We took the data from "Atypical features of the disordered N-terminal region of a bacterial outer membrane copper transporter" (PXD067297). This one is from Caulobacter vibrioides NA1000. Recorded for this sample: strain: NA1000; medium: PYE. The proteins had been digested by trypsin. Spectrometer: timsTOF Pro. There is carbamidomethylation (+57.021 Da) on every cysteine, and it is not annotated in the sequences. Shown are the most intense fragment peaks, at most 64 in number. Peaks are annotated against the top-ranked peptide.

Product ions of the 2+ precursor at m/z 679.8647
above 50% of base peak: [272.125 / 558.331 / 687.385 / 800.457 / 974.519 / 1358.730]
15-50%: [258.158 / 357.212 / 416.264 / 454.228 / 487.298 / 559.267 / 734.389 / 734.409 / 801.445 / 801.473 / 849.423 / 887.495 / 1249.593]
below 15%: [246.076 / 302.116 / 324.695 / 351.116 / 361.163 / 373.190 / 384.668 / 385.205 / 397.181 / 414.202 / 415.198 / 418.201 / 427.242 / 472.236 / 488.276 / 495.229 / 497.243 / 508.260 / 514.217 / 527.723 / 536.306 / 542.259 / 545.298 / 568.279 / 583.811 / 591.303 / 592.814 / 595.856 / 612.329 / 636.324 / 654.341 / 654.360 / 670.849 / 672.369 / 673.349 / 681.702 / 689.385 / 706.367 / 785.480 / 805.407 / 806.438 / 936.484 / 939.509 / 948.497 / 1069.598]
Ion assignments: precursor (1358.730) | y9 (974.519) | y6 (687.385) | y5 (558.331) | y7 (800.457) | b3 (272.125) | y4 (487.298) | y8 (887.495) | b5-H2O (454.228) | a4 (357.212) | y3 (416.264) | b6 (559.267) | precursor-H2O^2 (670.849) | b5 (472.236) | b7-H2O (654.341) | b7 (672.369) | y11-H2O^2 (592.814) | b4 (385.205) | y10-H2O (1069.598)
Proposed peptides:
#1 VGDLSSLEAALQR (99%)
Backbone bonds with an ion: 8 of 12
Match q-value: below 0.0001
Protein's organism: Caulobacter vibrioides
Precursor neutral mass: 1357.715 Da
Residues whose order the peaks leave open: V1-D3, L11-R13